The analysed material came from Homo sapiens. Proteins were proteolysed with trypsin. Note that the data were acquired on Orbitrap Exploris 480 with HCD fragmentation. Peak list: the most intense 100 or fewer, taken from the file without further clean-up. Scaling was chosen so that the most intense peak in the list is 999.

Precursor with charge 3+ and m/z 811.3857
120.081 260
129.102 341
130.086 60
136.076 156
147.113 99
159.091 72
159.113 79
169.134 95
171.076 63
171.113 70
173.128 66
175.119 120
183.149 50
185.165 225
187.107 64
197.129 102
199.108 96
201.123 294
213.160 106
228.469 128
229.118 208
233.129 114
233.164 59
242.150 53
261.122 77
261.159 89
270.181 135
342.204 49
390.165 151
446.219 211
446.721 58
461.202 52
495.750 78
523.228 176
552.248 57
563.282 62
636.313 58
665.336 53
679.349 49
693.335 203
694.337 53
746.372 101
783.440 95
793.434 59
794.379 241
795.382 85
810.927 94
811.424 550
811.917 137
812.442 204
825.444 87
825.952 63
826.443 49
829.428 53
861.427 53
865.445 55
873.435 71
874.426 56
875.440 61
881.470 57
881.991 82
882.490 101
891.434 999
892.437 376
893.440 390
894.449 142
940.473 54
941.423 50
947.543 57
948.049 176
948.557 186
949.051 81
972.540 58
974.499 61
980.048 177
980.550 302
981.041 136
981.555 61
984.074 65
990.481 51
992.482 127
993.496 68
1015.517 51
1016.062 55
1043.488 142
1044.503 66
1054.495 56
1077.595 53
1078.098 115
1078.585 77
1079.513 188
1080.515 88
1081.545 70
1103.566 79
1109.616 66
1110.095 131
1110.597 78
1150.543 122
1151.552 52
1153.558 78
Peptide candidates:
- DILKEM[Oxidation]FPYEASTPTGISASCR: 99%
Molecular formula: C105H166N26O36S2
Monoisotopic mass: 2431.1399 Da
Cleavages seen: 15 of 21
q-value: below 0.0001
Taxon: Homo sapiens
Peaks accounted for: 891.434 (y9), 893.440 (b7), 892.437 (y9 13C), 201.123 (a2), 120.081 (F immonium), 794.379 (y8), 446.219 (y9^2), 229.118 (b2), 693.335 (y7), 1079.513 (y11), 523.228 (y5), 136.076 (Y immonium), 390.165 (internal-PYE), 894.449 (b7 13C), 992.482 (y10), 1150.543 (y12), 175.119 (y1), 233.129 (internal-PY-CO), 746.372 (b6), 199.108 (internal-TP), 1080.515 (y11 13C), 795.382 (y8 13C), 495.750 (b8^2), 1153.558 (b9), 261.122 (internal-PY), 873.435 (y9-H2O), 171.113 (internal-GI), 875.440 (b7-H2O), 636.313 (y6), 446.721 (y9^2 13C), 552.248 (internal-KEM[Oxidation]F), 865.445 (a7), 694.337 (y7 13C), 1151.552 (y12 13C), 461.202 (internal-PYEA), 990.481 (b8), 342.204 (b3)